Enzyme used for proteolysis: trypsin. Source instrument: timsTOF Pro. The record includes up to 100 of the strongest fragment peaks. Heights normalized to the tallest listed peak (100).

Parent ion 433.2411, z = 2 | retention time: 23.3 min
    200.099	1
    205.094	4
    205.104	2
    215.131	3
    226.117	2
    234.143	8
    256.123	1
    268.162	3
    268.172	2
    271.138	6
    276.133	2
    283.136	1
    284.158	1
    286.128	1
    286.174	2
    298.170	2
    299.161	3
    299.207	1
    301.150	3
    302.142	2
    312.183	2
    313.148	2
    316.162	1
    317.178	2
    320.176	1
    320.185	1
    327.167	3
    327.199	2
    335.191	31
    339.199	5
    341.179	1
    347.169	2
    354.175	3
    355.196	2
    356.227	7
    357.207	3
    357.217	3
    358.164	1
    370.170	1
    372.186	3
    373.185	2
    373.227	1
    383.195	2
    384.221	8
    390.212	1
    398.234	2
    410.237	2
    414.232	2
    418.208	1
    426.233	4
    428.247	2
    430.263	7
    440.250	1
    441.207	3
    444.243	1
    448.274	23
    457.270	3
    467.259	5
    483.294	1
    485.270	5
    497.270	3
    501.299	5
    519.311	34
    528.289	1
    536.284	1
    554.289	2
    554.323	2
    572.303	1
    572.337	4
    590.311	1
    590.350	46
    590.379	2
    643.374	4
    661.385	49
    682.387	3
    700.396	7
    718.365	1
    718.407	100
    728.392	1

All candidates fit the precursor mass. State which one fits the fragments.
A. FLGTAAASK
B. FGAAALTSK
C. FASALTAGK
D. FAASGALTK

FGAAALTSK, choice B.

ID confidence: 99%
Peaks accounted for:
205.094	b2
234.143	y2
268.162	internal ALT-H2O
271.138	internal GAAA
276.133	b3
286.174	internal ALT
317.178	y3-H2O
327.199	internal AAAL
335.191	y3
347.169	b4
390.212	a5
418.208	b5
430.263	y4-H2O
448.274	y4
501.299	y5-H2O
519.311	y5
572.337	y6-H2O
590.350	y6
643.374	y7-H2O
661.385	y7
700.396	y8-H2O
718.407	y8